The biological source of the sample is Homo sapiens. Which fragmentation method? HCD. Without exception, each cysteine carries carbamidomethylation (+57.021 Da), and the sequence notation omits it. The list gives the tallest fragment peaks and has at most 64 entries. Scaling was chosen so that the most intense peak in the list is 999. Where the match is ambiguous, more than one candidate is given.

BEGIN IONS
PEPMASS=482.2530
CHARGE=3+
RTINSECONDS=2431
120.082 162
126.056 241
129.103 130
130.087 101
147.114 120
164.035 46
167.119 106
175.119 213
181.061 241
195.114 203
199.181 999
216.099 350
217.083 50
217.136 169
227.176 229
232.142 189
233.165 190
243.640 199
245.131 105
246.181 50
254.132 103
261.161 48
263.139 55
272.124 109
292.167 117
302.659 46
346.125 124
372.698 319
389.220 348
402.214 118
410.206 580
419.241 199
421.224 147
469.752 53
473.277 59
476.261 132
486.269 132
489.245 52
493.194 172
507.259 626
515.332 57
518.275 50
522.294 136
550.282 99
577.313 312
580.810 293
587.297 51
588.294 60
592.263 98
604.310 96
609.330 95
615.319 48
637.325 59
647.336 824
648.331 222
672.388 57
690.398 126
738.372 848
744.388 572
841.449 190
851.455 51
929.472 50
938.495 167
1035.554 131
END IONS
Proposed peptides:
1. SQPPPPPPPMPFR 0.99
Calculated monoisotopic mass: 1443.7333 Da; Explained intensity: 50%; Bonds covered: 9 of 12; From protein: ELL-associated factor 1 (EAF1, Q96JC9); Protein's organism: Homo sapiens
Peak annotations: imm(F) at 120.082; internal-PP-CO at 167.119; y1 at 175.119; internal-PP at 195.114; b2 at 216.099; internal-PF-CO at 217.136; internal-PF at 245.131; internal-PPP at 292.167; y6^2+ at 372.698; internal-PPPP at 389.220; y3-NH3 at 402.214; b4 at 410.206; y3 at 419.241; y7^2+ at 421.224; y8^2+ at 469.752; internal-PPPPP at 486.269; b5-H2O at 489.245; b5 at 507.259; y9^2+ at 518.275; y4 at 550.282; b6 at 604.310; y5 at 647.336; y6 at 744.388; y7 at 841.449; y8 at 938.495; y9 at 1035.554